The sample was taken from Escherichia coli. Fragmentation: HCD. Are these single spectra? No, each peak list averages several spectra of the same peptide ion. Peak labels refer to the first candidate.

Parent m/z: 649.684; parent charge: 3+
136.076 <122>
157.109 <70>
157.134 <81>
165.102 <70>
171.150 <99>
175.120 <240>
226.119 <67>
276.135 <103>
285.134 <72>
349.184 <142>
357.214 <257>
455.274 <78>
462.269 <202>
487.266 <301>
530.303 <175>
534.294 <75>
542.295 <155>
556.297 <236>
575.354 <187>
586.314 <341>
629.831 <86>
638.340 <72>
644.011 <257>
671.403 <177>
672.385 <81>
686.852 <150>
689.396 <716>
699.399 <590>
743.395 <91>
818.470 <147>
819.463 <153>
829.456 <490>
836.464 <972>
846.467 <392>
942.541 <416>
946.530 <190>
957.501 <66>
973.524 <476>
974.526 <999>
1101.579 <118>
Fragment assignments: y_1-H2O+ = 157.109, y_1+ = 175.120, internal FQ = 276.135, internal HF = 285.134, y_3+ = 349.184, b_4+ = 455.274, y_4+ = 462.269, y_8++ = 487.266, y_9-H2O++ = 542.295, b_9++ = 556.297, y_5+ = 575.354, b_5+ = 586.314, b_10++ = 629.831, parent-NH3+++ = 644.011, a_6+ = 671.403, b_11++ = 686.852, y_6+ = 689.396, b_6+ = 699.399, b_12++ = 743.395, a_7+ = 818.470, a_7+ 13C = 819.463, y_7+ = 836.464, b_7+ = 846.467, a_8+ = 946.530, b_8-NH3+ = 957.501, y_8+ = 973.524, b_8+ = 974.526, y_9+ = 1101.579
Match: RQIGMIFQHFNLLSSR
ID confidence: confident
Chemical formula: C87H139N27O22S; Theoretical neutral mass: 1946.0309 Da; Bond coverage: 11 of 15